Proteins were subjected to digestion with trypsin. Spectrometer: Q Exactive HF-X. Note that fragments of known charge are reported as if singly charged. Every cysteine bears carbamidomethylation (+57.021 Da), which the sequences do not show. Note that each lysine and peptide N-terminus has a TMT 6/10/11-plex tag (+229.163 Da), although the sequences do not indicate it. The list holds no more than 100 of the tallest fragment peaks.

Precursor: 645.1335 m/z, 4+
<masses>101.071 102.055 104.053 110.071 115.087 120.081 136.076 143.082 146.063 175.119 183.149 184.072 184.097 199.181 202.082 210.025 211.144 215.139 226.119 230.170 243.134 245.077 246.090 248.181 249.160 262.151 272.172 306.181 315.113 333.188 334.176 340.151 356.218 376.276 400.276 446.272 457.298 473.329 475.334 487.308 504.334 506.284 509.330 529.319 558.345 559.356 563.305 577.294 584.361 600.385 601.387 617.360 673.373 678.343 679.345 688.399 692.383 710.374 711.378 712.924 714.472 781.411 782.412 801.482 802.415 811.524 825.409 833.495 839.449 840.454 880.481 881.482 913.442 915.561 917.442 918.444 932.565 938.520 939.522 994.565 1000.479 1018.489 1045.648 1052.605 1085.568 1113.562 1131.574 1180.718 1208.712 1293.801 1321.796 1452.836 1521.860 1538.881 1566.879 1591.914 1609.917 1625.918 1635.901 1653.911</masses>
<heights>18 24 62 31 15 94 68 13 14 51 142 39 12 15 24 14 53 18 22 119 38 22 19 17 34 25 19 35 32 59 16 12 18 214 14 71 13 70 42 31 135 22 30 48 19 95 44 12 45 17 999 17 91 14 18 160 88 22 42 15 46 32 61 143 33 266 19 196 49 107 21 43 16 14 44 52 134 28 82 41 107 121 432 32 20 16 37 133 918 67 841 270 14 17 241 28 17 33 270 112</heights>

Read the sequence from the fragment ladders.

The neutral mass of the precursor (m/z 645.1335, 4+) is 2576.505 Da.

y ladder (C-terminus first), start = water + proton (19.018):
y1 376.276: +357.258 = K(+229.16)
y2 504.334: +128.058 = Q
y3 601.387: +97.053 = P
y4 714.472: +113.085 = L/I
y5 811.524: +97.052 = P
The whole peptide (MH+) lies 1765.99 above the last y ion, matching a stretch of undetermined residues

We read the b series from the N-terminus, starting from a proton (1.007):
b ion 833.495: +832.488 = a stretch of undetermined residues
b ion 932.565: +99.070 = V
b ion 1045.648: +113.083 = L/I
b ion 1208.712: +163.064 = Y
b ion 1321.796: +113.084 = L/I
b ion 1452.836: +131.040 = M
b ion 1566.879: +114.043 = N
b ion 1653.911: +87.032 = S

Joining the ladders at b 1653.911 and y 811.524: 113.08 = L/I

These steps get as far as {832.488}VLYLMNSLPLPQK, leaving the gaps open. Each L may be isoleucine.

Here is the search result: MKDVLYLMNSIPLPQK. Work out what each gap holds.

[+229.1629]-MK[+229.1629]D accounts for the 832.488 gap (calc. 832.488).
The whole peptide comes to 2576.504 Da, against 2576.505 measured.

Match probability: 99%
Fragment assignments:
601.39,y3
1208.71,b6
1321.80,b7
1045.65,b5
1635.90,b10-H2O
1452.84,b8
811.52,y5
1566.88,b9
376.28,y1
833.50,b3
183.15,int IP-CO
504.33,y2
932.57,b4
1180.72,a6
230.17,intact tag
1653.91,b10
136.08,Imm-Y
1293.80,a7
104.05,Imm-M
211.14,int IP
714.47,y4
584.36,y3-NH3
184.07,int NS-H2O
1625.92,a10
487.31,y2-NH3
202.08,int NS
226.12,int PQ
246.09,int MN
101.07,Imm-Q
1538.88,a9